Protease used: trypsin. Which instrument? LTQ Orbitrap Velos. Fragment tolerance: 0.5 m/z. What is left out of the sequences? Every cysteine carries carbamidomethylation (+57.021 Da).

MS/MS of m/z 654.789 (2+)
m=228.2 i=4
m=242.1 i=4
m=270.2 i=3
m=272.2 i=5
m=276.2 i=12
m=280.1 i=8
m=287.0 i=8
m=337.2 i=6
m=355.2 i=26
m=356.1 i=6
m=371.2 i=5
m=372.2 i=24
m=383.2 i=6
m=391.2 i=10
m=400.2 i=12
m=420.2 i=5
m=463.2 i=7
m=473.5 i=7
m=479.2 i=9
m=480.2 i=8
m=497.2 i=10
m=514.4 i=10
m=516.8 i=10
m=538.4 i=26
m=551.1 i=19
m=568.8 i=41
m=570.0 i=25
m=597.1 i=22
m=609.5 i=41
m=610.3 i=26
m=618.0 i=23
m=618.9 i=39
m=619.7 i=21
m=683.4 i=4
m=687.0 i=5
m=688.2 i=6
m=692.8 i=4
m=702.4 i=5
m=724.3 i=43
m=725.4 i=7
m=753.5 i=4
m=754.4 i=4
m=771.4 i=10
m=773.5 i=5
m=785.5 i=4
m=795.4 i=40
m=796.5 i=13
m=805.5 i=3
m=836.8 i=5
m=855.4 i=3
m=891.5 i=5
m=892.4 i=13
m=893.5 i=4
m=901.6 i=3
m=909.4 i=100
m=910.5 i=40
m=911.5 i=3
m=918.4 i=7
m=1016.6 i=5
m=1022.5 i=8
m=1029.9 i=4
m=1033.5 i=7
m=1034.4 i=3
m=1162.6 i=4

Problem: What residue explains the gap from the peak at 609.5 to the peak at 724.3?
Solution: Difference 114.8, in line with aspartate (D) (residue mass 115.0).

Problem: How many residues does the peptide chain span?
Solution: Peptide length = 12 residues.

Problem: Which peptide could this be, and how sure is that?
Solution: GDNINADAFDEK (99%)

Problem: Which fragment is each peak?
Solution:
| m/z | ion |
|---|---|
| 270.2 | b3-NH3 |
| 276.2 | y2 |
| 287.0 | b3 |
| 372.2 | a4 |
| 383.2 | b4-NH3 |
| 391.2 | y3 |
| 400.2 | b4 |
| 497.2 | b5-NH3 |
| 514.4 | b5 |
| 538.4 | y4 |
| 568.8 | y10^2+ |
| 609.5 | y5 |
| 683.4 | b7-NH3 |
| 724.3 | y6 |
| 725.4 | y6 iso1 |
| 771.4 | b8 |
| 795.4 | y7 |
| 796.5 | y7 iso1 |
| 891.5 | y8-H2O |
| 892.4 | y8-NH3 |
| 893.5 | y8-NH3 iso1 |
| 909.4 | y8 |
| 910.5 | y8 iso1 |
| 918.4 | b9 |
| 1022.5 | y9 |
| 1033.5 | b10 |
| 1034.4 | b10 iso1 |
| 1162.6 | b11 |